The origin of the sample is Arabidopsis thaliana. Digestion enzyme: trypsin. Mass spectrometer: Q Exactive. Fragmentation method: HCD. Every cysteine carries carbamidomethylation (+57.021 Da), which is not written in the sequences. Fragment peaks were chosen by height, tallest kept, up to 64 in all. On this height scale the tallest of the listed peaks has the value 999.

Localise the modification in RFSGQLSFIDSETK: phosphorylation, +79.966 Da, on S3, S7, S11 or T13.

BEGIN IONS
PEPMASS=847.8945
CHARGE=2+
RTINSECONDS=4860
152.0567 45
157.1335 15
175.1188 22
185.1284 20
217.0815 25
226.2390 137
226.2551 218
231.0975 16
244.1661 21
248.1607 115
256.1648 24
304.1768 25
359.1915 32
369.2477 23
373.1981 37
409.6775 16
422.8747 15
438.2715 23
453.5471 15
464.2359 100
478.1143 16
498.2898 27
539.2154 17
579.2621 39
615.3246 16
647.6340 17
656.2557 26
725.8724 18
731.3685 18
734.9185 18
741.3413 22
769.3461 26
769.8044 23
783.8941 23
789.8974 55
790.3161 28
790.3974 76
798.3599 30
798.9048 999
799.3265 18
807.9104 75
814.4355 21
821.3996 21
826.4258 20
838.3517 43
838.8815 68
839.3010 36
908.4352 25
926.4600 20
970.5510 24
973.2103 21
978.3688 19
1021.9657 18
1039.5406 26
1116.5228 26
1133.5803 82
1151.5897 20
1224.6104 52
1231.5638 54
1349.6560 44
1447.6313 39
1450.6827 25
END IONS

The modification is assigned to S3: RFS[Phospho]GQLSFIDSETK. S3 fits b5 at 656.2557, b6 at 769.3461 and y11 at 1224.6104; the alternative, S7, fails to. Localization to S3 is in line with y4 at 464.2359, y11 at 1224.6104 and b10 at 1231.5638; localization to S11 is not. The site that agrees with y2 at 248.1607, y4 at 464.2359 and b10 at 1231.5638 is S3 and not T13.

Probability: 99%
Fragment matches: 217.08 internal-SE, 231.10 internal-ET, 248.16 y2, 304.18 b2, 359.19 y3-H2O, 373.20 b3-H3PO4, 464.24 y4, 579.26 y5, 656.26 b5, 741.34 a6, 769.35 b6, 798.90 precursor-H3PO4^2, 821.40 y7-H2O, 838.35 b7-H2O, 838.88 precursor-H2O^2, 908.44 y8-H2O, 1039.54 y9, 1116.52 b9, 1133.58 b10-H3PO4, 1224.61 y11, 1231.56 b10, 1349.66 b12-H3PO4, 1447.63 b12, 1450.68 b13-H3PO4